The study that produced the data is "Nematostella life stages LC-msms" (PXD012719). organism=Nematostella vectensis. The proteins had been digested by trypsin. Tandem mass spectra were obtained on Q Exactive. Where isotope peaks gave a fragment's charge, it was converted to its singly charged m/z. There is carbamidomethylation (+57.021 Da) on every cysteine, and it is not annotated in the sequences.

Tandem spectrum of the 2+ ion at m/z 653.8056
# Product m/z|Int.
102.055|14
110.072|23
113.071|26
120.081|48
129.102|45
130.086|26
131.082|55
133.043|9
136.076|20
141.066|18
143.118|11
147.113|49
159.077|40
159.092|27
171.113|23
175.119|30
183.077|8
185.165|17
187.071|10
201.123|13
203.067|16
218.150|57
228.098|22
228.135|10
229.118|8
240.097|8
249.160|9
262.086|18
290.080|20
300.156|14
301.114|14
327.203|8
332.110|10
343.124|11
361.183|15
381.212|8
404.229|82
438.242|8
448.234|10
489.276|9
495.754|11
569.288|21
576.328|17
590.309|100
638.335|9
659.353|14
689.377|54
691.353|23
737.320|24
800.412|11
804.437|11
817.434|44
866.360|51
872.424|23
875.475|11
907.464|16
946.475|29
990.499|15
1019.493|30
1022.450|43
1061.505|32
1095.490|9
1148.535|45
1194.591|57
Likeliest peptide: GTSDEQVWWAK
ID confidence: 99%
Alternatives: none
Molecular formula: C59H83N15O19 | Error: -1.8 ppm | Explained intensity: 52% | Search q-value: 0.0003 | Residues the ladder does not order: G1-T2
Marked peaks: 102.055 Imm-E, 129.102 y1-H2O, 130.086 y1-NH3, 131.082 a2, 141.066 b2-H2O, 147.113 y1, 159.077 b2, 159.092 Imm-W, 201.123 y2-NH3, 203.067 internal-SD, 218.150 y2, 228.098 b3-H2O, 228.135 internal-QV, 332.110 internal-SDE, 343.124 b4-H2O, 404.229 y3, 590.309 y4, 689.377 y5, 800.412 y6-NH3, 817.434 y6, 946.475 y7, 1061.505 y8, 1148.535 y9